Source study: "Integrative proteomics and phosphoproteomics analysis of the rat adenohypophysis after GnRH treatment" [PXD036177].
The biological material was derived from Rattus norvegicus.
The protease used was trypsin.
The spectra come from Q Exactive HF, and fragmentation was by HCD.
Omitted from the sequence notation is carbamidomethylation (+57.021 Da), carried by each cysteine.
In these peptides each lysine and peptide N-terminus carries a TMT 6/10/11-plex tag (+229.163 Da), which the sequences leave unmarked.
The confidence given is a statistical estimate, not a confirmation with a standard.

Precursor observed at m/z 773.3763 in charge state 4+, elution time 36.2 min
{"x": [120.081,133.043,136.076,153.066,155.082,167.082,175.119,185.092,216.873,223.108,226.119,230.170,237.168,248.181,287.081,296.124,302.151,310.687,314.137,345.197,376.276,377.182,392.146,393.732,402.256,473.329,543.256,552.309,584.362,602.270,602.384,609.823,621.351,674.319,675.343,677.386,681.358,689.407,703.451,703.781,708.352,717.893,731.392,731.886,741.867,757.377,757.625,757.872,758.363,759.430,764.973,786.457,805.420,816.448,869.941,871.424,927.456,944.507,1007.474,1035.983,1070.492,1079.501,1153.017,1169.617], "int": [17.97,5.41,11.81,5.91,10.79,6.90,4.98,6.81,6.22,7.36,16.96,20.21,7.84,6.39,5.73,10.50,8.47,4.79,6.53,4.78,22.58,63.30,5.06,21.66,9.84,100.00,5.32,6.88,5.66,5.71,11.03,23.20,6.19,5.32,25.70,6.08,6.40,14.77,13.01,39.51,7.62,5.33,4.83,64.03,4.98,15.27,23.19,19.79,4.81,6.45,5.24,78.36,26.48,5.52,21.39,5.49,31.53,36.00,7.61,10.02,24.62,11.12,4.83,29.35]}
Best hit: DSAQKDDMIFEDCGSM[+15.9949]PSEPK (very high)
Molecular formula: C121[13C]12H211N28[15N]3O46S3 | Calculated mass: 3089.4600 Da | Precursor error: +5.2 ppm | Matched intensity: 63% | Bonds covered: 15 of 20 | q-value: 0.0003 | Species: Rattus norvegicus | Neutral mass: 3089.476 Da | Residues whose order the peaks leave open: S2-D6, S18-E19
Peaks accounted for: 473.329 y2, 786.457 y5, 731.886 b9^2+, 927.456 b12^2+, 805.420 b10^2+, 675.343 b8^2+, 1070.492 b15-H2O^2+, 609.823 b7^2+, 757.625 p-CH4SO^4+ isotope, 376.276 y1, 393.732 y5^2+, 869.941 b11^2+, 230.170 intact tag, 757.872 p-CH4SO^4+ 2nd isotope, 120.081 imm F, 757.377 p-CH4SO^4+, 689.407 y4, 1079.501 b15^2+, 296.124 internal PSE-H2O, 1035.983 b14^2+, 237.168 y2^2+, 1007.474 b13^2+, 167.082 internal PS-H2O, 552.309 b6^2+, 185.092 internal PS, 314.137 internal PSE, 584.362 y3-H2O, 133.043 imm C(cam), 392.146 internal FED, 1153.017 b16^2+, 345.197 b1